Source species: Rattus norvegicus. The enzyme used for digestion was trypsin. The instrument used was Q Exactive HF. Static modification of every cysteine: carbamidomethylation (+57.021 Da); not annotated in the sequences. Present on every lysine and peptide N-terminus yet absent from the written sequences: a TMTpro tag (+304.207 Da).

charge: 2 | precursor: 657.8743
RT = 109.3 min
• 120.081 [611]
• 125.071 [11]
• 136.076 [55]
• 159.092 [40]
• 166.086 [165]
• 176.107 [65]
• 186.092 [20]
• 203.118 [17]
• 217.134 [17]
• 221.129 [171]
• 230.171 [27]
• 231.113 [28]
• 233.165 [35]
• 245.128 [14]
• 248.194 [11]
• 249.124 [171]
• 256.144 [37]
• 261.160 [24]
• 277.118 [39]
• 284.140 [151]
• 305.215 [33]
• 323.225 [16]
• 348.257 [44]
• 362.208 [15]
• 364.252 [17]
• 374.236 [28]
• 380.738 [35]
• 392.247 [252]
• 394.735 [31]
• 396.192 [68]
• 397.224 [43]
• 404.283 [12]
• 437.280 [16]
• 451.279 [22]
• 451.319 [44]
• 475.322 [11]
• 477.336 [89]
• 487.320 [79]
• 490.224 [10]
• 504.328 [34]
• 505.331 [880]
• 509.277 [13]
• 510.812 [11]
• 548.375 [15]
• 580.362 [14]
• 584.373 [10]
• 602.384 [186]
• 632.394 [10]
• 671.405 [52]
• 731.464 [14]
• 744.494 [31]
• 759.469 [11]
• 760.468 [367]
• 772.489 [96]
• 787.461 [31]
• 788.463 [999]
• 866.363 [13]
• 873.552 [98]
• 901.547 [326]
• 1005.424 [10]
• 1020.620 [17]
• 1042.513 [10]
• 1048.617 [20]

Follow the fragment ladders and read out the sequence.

Given a precursor m/z of 657.8743 and a charge of 2+, the neutral mass equals 1313.734 Da.

Reading the b ions from the N-terminus, with a proton (1.007) as the start:
b1 392.247: +391.240 = S with the terminal +304.21
b2 505.331: +113.084 = L/I
b3 602.384: +97.053 = P
b4 788.463: +186.079 = W
b5 901.547: +113.084 = L/I
b6 1048.617: +147.070 = F
Remaining mass between the last b ion and MH+ - H2O: 248.11 = maybe F + T; order not shown

Reading, N- to C-terminus: SLPWLF[248.11] (unresolved stretches are given as masses). Each L may be isoleucine.

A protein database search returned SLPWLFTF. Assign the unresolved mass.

- TF: calculated 248.116, observed 248.11
Its calculated mass is 1313.734 Da, and the precursor gives 1313.734.

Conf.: very strong
Matched peaks:
120.081: immonium F
159.092: immonium W
166.086: y1
233.165: internal-LF-CO
249.124: y2-H2O
256.144: internal-PW-CO
261.160: internal-LF
284.140: internal-PW
305.215: tag ion
362.208: internal-LFT
364.252: a1
392.247: b1
396.192: y3-H2O
397.224: internal-LPW
477.336: a2
487.320: b2-H2O
505.331: b2
509.277: y4-H2O
584.373: b3-H2O
602.384: b3
760.468: a4
788.463: b4
873.552: a5
901.547: b5
1020.620: a6
1048.617: b6